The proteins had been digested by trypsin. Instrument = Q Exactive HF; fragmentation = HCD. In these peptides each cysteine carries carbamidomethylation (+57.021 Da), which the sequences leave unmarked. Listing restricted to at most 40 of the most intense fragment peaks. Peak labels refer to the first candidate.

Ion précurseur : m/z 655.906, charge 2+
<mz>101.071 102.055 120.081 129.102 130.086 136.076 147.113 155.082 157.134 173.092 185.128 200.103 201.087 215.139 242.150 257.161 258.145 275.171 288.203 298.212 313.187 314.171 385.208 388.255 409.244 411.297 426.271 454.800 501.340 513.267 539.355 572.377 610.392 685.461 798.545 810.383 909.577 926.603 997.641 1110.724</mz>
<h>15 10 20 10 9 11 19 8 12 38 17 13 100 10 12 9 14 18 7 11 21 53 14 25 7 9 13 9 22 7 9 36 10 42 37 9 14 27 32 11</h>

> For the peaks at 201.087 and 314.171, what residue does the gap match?
The residue matching the gap of 113.084 is leucine or isoleucine (L/I), residue mass 113.084.

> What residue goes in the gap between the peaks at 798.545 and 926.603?
gap=128.058; residue=glutamine (Q); residue mass=128.059

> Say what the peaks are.
101.071 = imm. Q, 102.055 = imm. E, 129.102 = y1-H2O, 130.086 = y1-NH3, 147.113 = y1, 157.134 = int LA-CO, 173.092 = a2, 185.128 = int LA, 200.103 = int AQ, 201.087 = b2, 242.150 = int QL, 257.161 = y2-H2O, 258.145 = y2-NH3, 275.171 = y2, 298.212 = int LLA, 313.187 = int LAQ, 314.171 = b3, 385.208 = b4, 388.255 = y3, 411.297 = int LLAL, 426.271 = int LAQL, 501.340 = y4, 513.267 = b5, 572.377 = y5, 685.461 = y6, 798.545 = y7, 909.577 = y8-NH3, 926.603 = y8, 997.641 = y9, 1110.724 = y10

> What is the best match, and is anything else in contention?
AELAQLLALLQK
Conf.: 0.99
Could also be: none

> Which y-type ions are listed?
y1, y2, y3, y4, y5, y6, y7, y8, y9 and y10.